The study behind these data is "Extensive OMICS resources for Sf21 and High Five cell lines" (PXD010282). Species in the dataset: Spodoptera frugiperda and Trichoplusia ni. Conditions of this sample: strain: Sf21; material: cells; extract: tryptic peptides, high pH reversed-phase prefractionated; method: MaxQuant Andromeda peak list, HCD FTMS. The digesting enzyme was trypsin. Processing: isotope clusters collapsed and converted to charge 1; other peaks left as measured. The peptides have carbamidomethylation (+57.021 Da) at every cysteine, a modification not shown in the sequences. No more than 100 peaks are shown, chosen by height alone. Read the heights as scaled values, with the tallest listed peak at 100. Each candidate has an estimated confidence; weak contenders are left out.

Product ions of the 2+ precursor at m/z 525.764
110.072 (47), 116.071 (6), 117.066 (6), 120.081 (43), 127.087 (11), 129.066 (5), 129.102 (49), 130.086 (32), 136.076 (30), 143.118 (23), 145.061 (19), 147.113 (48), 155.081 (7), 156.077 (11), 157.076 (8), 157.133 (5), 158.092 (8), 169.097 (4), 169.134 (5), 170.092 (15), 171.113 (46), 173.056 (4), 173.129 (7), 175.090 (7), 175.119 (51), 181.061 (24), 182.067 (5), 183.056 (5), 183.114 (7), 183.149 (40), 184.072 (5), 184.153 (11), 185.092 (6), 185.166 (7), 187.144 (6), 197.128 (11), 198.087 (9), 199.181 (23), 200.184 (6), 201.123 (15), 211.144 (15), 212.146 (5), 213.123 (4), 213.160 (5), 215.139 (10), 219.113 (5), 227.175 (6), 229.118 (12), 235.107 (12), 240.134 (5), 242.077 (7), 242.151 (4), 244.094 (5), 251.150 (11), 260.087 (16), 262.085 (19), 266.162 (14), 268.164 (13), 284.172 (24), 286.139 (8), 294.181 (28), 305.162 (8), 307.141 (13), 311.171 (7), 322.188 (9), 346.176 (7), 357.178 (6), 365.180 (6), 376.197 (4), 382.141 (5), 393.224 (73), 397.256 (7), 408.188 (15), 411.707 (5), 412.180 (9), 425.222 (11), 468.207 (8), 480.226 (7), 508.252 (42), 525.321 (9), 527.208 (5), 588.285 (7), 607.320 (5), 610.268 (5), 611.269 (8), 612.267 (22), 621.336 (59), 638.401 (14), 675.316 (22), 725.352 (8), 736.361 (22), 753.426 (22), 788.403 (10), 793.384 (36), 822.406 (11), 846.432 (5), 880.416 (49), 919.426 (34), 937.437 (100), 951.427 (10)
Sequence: LGSGDLDAFR, probability 99%
Elemental formula: C45H71N13O16
Monoisotopic mass: 1049.5142 Da
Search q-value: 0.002
Species: Spodoptera frugiperda
Observed mass: 1049.513 Da
Stretches of unproven order: none
Interpreted peaks:
ion	m/z
y(1)	175.119
y(2)	322.188
y(3)	393.224
y(4)	508.252
y(5)	621.336
y(5)²⁺	311.171
y(6)	736.361
y(7)	793.384
y(8)	880.416
y(9)	937.437
b(2)	171.113
y(1)-NH3	158.092
y(2)-NH3	305.162
y(3)-NH3	376.197
y(9)-H2O	919.426
b(3)-H2O	240.134
b(5)-H2O	412.180
a(2)	143.118
internal SGD-H2O	242.077
internal SGD	260.087
internal GDL	286.139
imm(F)	120.081